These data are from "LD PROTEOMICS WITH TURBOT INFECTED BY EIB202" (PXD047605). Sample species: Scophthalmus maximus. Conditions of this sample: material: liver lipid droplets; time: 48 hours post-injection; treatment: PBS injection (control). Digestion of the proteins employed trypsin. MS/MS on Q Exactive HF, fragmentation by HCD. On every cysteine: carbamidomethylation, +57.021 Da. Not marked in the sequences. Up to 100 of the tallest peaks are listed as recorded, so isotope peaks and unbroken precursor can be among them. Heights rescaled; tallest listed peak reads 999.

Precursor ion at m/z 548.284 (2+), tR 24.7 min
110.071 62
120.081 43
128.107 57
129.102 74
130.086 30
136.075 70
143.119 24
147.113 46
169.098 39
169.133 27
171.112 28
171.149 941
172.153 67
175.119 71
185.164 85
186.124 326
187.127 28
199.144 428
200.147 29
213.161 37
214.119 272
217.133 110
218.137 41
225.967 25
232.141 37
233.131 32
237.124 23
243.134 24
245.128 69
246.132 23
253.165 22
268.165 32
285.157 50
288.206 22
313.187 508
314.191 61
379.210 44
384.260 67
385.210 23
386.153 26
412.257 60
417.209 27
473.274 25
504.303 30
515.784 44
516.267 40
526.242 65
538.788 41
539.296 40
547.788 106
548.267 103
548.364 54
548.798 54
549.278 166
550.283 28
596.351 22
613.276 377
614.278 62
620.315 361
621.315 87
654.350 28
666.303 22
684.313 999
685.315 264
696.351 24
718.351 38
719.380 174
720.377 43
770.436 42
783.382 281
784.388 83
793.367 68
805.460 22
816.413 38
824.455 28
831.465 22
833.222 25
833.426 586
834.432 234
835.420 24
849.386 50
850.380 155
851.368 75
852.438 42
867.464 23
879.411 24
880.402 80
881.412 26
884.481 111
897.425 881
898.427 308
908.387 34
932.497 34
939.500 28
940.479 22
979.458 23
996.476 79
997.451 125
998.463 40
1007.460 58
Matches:
1) VVNVASM[Oxidation]FGR - 99%
Matched intensity: 75% | Bond coverage: 8 of 9 | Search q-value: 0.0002 | Observed mass: 1094.553 Da
Explained peaks:
y1	175.119
y2	232.141
y3	379.210
y4	526.242
y5	613.276
y6	684.313
y7	783.382
y8	897.425
b2	199.144
b3	313.187
b4	412.257
y5-CH4SO	549.278
y6-CH4SO	620.315
y6-H2O	666.303
y7-CH4SO	719.380
y8-CH4SO	833.426
y8-H2O	879.411
y8-NH3	880.402
y9-CH4SO	932.497
y9-NH3	979.458
a2	171.149
a4	384.260
internal-VA-CO	143.119
internal-VA	171.112
internal-VN-CO	186.124
internal-VN	214.119
internal-NVA	285.157
F immonium	120.081
a2 iso1	172.153
internal-VN-CO iso1	187.127
b2 iso1	200.147
b3 iso1	314.191
y5-CH4SO iso1	550.283
y5 iso1	614.278
y6-CH4SO iso1	621.315
y6 iso1	685.315
y7-CH4SO iso1	720.377
y7 iso1	784.388
y8-CH4SO iso1	834.432
y8-NH3 iso1	881.412
y8 iso1	898.427